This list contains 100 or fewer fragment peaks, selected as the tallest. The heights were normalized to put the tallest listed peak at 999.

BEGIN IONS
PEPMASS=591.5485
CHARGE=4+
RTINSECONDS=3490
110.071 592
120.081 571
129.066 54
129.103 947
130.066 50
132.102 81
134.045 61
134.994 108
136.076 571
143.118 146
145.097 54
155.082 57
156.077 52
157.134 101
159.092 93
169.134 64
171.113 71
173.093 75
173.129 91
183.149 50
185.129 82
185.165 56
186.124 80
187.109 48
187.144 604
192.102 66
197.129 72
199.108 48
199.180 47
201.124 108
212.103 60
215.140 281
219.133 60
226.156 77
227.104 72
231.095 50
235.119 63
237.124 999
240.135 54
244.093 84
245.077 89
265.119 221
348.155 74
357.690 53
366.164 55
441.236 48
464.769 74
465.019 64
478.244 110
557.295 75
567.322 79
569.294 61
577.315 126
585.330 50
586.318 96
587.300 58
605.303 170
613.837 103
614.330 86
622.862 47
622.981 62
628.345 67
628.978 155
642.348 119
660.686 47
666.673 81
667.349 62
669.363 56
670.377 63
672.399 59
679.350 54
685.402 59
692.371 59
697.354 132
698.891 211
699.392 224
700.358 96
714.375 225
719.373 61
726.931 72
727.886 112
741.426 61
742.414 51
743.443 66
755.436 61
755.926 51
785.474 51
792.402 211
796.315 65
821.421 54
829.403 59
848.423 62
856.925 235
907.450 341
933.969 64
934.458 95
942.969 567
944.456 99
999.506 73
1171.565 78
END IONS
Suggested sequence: TYTLATEEAERIGVDHVARMT
P(correct): 99%
Theoretical neutral mass: 2362.1587 Da
Precursor error: +2.6 ppm
Explained intensity: 55%
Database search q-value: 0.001
Measured neutral mass: 2362.165 Da
Stretches of unproven order: T1-Y2, E10-V14, A18-T21
Identified fragments: 110.071 = Imm-H, 136.076 = Imm-Y, 143.118 = internal-IG-CO, 145.097 = internal-AT-CO, 155.082 = internal-AT-H2O, 157.134 = internal-LA-CO, 171.113 = internal-IG, 173.093 = internal-AT, 185.129 = internal-LA, 187.144 = internal-TL-CO, 197.129 = internal-TL-H2O, 215.140 = internal-TL, 237.124 = a2, 265.119 = b2, 348.155 = b3-H2O, 357.690 = y6²⁺, 366.164 = b3, 478.244 = y4, 577.315 = y5, 587.300 = prec-NH3⁴⁺, 605.303 = y16³⁺, 628.978 = y17³⁺, 666.673 = y18³⁺, 692.371 = y12²⁺, 697.354 = y6-NH3, 700.358 = y19³⁺, 714.375 = y6, 719.373 = y13-NH3²⁺, 727.886 = y13²⁺, 792.402 = y14²⁺, 829.403 = y7, 848.423 = y15-NH3²⁺, 856.925 = y15²⁺, 907.450 = y16²⁺, 933.969 = y17-H2O²⁺, 934.458 = b17-H2O²⁺, 942.969 = y17²⁺, 999.506 = y18²⁺

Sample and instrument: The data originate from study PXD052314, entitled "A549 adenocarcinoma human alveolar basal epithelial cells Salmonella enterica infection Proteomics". Species listed for the study: Escherichia coli and Homo sapiens. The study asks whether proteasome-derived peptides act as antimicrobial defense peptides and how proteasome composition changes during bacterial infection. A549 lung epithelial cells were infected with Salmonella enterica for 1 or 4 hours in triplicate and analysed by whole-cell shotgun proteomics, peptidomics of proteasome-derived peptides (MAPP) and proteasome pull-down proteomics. Conditions of this sample: strain: A549; material: cells. The workflow contained no protease digestion step. Measured on Orbitrap Exploris 480 (HCD).